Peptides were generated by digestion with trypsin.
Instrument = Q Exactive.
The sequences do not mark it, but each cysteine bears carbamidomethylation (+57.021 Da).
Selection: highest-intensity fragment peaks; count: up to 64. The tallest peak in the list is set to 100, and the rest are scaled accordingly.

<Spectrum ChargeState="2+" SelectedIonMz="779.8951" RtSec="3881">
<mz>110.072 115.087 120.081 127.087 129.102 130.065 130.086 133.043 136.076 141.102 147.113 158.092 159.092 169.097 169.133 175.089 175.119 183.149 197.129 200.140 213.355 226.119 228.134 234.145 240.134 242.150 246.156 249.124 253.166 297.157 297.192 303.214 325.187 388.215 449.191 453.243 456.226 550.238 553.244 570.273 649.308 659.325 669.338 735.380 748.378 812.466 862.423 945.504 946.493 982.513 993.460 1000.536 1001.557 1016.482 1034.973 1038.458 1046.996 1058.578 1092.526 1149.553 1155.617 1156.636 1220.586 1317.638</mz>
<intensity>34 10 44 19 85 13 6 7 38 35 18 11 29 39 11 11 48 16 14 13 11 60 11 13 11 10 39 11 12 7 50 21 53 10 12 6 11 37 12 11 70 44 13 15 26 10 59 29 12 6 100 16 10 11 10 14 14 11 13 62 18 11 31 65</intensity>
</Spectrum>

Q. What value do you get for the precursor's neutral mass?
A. The value is 1557.776 Da, the product of (m/z − 1.00728) and 2.

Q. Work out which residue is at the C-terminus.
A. Arginine (R).

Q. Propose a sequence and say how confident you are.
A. AGIPAGVMNVVTCNR
Confidence: very high, 99%
Other candidates: none in contention

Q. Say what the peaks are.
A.
m/z 133.043: immonium C(cam)
m/z 158.092: y1-NH3
m/z 175.119: y1
m/z 226.119: PAG internal
m/z 228.134: AGV internal
m/z 242.150: b3
m/z 325.187: PAGV internal
m/z 449.191: y3
m/z 456.226: PAGVM internal
m/z 550.238: y4
m/z 570.273: PAGVMN internal
m/z 649.308: y5
m/z 659.325: y12 2+
m/z 748.378: y6
m/z 862.423: y7
m/z 993.460: y8
m/z 1092.526: y9
m/z 1149.553: y10
m/z 1220.586: y11
m/z 1317.638: y12

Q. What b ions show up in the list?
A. b3.

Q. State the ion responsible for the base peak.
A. m/z 993.460 is due to y8, that is, the last 8 residues (MNVVTCNR), charge 1+.

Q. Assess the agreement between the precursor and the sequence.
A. Calculated m/z 779.8951 implies an error of +0.1 ppm.